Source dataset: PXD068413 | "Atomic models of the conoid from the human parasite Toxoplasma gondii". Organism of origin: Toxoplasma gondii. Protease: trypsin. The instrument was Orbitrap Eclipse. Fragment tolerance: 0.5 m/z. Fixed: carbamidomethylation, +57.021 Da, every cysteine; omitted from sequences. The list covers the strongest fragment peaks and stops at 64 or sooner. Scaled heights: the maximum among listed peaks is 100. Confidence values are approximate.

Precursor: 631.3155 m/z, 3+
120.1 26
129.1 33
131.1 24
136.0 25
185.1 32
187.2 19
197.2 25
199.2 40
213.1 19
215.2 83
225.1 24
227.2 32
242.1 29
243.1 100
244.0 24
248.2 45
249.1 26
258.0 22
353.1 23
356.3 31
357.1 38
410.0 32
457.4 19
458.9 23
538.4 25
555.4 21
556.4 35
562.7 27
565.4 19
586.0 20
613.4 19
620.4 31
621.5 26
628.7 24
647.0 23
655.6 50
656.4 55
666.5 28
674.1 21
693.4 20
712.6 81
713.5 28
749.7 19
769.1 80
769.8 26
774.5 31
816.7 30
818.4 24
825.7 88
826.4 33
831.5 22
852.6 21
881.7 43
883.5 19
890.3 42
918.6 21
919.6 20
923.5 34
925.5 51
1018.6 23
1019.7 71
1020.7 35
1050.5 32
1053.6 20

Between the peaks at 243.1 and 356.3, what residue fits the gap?
The observed gap, 113.2, agrees with the residue mass of leucine or isoleucine (L/I), 113.1.

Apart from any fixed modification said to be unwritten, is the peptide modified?
None.

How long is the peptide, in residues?
A total of 17 residues.

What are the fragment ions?
248.2 is y2 | 925.5 is y8 | 1053.6 is y9 | 562.7 is y10++ | 620.4 is y11++ | 655.6 is y12++ | 712.6 is y13++ | 769.1 is y14++ | 825.7 is y15++ | 890.3 is y16++ | 243.1 is b2 | 356.3 is b3 | 129.1 is y1-H2O | 647.0 is y12-H2O++ | 225.1 is b2-H2O | 215.2 is a2

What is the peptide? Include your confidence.
LELLLADAKSECADDTK (firm)

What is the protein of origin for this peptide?
Uncharacterized protein (TGME49_250820, A0A125YIE5), residues 446 to 462.

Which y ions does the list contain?
y2, y8, y9, y10, y11, y12, y13, y14, y15 and y16.